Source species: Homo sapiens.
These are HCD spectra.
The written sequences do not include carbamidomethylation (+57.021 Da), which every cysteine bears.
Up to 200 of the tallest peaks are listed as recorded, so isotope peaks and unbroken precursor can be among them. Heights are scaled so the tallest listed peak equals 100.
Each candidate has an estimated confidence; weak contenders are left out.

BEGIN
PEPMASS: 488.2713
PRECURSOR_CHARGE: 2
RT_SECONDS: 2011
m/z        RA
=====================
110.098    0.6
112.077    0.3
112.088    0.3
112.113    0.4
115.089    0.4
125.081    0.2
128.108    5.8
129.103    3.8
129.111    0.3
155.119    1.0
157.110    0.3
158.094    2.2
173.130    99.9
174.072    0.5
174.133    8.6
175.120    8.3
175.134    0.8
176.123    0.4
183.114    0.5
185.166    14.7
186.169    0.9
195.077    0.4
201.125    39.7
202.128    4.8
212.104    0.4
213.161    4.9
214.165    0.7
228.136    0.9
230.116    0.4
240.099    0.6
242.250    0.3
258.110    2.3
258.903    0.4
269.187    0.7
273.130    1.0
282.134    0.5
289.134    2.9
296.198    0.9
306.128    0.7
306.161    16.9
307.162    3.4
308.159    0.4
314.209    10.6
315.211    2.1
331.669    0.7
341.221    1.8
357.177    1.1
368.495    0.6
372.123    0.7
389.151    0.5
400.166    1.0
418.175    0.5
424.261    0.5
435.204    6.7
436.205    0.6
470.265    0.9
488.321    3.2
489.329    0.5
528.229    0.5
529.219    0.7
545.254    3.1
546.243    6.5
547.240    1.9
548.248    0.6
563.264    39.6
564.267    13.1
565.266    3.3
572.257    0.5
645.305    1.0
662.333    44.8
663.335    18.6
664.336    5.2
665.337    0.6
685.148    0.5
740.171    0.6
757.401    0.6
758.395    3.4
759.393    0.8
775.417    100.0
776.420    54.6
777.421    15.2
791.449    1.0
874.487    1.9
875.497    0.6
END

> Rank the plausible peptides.
TVLVQEMR
Chance of being right: 99%

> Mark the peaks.
y(6) at 775.417, a(2) at 173.130, y(6) 13C at 776.420, y(5) at 662.333, b(2) at 201.125, y(4) at 563.264, y(5) 13C at 663.335, y(2) at 306.161, y(6) 13C2 at 777.421, int(VL-28) at 185.166, y(4) 13C at 564.267, b(3) at 314.209, a(2) 13C at 174.133, y(1) at 175.120, y(3) at 435.204, y(4)-17 at 546.243, y(5) 13C2 at 664.336, int(VL) at 213.161, b(2) 13C at 202.128, y(6)-17 at 758.395, y(2) 13C at 307.162, y(4) 13C2 at 565.266, y(4)-18 at 545.254, y(2)-17 at 289.134, int(QE) at 258.110, y(1)-17 at 158.094, b(3) 13C at 315.211, y(7) at 874.487, int(LVQ) at 341.221, int(VQE) at 357.177, y(5)-17 at 645.305, y(4)-18^2+ at 273.130, int(VQ) at 228.136, int(LVQE) at 470.265, b(3)-18 at 296.198, int(VL-28) 13C at 186.169, y(6)-17 13C at 759.393, y(5)^2+ at 331.669, int(VL) 13C at 214.165, y(7) 13C at 875.497, y(3) 13C at 436.205, int(QE-18) at 240.099, y(6)-18 at 757.401, y(5) 13C3 at 665.337, y(3)-17 at 418.175, y(4)^2+ at 282.134, b(2)-18 at 183.114, int(QEM) at 389.151, int(QE-28) at 230.116, y(1) 13C at 176.123, y(1)-18 at 157.110, imm. R-17 at 112.088

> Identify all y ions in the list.
y1, y2, y3, y4, y5, y6 and y7.

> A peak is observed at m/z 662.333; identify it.
You are looking at y(5) at m/z 662.333, which corresponds to the last 5 residues (VQEMR), charge 1+.

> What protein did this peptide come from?
Acidic mammalian chitinase (CHIA, Q9BZP6), residues 156 to 163.